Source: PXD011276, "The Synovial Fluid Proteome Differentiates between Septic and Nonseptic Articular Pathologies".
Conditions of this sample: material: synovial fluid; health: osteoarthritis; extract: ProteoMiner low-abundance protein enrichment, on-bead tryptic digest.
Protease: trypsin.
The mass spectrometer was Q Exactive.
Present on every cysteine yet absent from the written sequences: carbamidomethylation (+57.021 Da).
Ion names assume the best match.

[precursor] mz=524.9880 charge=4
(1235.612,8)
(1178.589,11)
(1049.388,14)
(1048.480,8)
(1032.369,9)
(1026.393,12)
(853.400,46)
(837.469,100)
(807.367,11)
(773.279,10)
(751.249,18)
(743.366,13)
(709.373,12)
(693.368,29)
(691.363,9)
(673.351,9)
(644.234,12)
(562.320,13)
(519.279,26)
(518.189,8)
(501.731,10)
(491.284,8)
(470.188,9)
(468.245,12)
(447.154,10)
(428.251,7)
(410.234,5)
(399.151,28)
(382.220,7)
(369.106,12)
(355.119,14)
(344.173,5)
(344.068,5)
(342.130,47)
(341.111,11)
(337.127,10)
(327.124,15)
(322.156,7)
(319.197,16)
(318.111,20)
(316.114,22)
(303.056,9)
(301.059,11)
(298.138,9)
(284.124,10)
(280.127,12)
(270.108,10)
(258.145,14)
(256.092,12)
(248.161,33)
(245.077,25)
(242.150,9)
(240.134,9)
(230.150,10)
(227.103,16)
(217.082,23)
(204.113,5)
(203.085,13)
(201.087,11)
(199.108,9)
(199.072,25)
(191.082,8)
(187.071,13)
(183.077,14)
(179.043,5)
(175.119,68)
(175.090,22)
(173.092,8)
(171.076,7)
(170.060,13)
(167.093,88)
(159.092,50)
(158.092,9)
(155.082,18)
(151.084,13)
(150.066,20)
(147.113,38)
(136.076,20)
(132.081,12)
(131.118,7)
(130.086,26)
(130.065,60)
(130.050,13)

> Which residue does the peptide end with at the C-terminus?
Lysine, K.

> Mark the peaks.
y1 +K at 147.113, y2 +T at 248.161, y3 +A at 319.197, y8 at 837.469, y11 +PED at 1178.589, y12 +G at 1235.612, b2 +MA at 203.085, b3 +D at 318.111, b4 +E at 447.154, b5 +A at 518.189, y1-NH3 at 130.086, y2-H2O at 230.150, y8-H2O++ at 410.234, b7-H2O at 644.234, b8-H2O at 773.279, a2 at 175.090, int(GPE) at 284.124, int(ADE) at 316.114, int(PED) at 342.130, int(PRGA) at 382.220, int(GPED) at 399.151, int(PRGAH) at 519.279

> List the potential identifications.
1) MADEAGSEAGPEDPRGAHATK, 0.99